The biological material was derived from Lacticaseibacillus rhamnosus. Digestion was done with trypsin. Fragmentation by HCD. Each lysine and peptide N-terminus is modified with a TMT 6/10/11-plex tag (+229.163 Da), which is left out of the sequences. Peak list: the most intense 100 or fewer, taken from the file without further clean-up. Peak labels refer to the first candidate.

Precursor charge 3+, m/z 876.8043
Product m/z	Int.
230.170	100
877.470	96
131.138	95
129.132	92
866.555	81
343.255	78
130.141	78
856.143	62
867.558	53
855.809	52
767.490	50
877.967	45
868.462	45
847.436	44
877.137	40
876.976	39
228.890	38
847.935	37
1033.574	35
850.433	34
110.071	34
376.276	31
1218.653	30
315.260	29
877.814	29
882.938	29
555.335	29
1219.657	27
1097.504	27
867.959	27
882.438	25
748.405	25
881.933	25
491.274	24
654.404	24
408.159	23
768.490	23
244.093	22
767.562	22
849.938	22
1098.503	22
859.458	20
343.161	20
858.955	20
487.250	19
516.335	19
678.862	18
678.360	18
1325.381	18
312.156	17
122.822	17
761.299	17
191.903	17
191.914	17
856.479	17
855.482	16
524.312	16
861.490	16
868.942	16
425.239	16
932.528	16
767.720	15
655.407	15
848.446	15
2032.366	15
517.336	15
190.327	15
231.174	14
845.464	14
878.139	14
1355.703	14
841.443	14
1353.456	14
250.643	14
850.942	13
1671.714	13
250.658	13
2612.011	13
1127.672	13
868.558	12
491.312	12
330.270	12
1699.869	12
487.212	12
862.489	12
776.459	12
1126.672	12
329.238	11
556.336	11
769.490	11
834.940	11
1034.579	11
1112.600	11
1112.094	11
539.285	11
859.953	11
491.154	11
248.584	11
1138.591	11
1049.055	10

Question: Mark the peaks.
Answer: 748.41 = y4 | 861.49 = y5 +I | 932.53 = y6 +A | 1033.57 = y7 +T | 1218.65 = y9 +GQ | 1355.70 = y10 +H | 678.36 = y10(2+) | 881.93 = y13(2+) +PYM(ox) | 343.26 = b1 +I | 555.34 = b3 +PD | 654.40 = b4 +V | 767.49 = b5 +L | 866.56 = b6 +V | 1126.67 = b8 +PY | 849.94 = y13-64(2+) | 315.26 = a1 | 855.48 = prec-64(3+) | 312.16 = int. PDV | 408.16 = int. PYM(ox) | 425.24 = int. PDVL | 524.31 = int. PDVLV | 110.07 = H immonium | 230.17 = tag ion | 129.13 = tag reporter | 130.14 = tag reporter | 131.14 = tag reporter | 231.17 = tag ion isotope | 556.34 = b3 isotope | 655.41 = b4 isotope | 678.86 = y10(2+) isotope | 768.49 = b5 isotope | 769.49 = b5 2nd isotope | 850.43 = y13-64(2+) isotope | 850.94 = y13-64(2+) 2nd isotope | 862.49 = y5 isotope | 867.56 = b6 isotope | 868.56 = b6 2nd isotope | 882.44 = y13(2+) isotope | 882.94 = y13(2+) 2nd isotope | 1034.58 = y7 isotope | 1127.67 = b8 isotope | 1219.66 = y9 isotope

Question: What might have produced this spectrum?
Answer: IPDVLVPYM(ox)HGQTAIKQED - 90%

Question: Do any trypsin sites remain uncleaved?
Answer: Missed after K16; count 1.

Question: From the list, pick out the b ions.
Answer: b1, b3, b4, b5, b6 and b8.

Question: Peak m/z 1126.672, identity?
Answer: m/z 1126.672 is due to b8, that is, the first 8 residues (IPDVLVPY), charge 1+.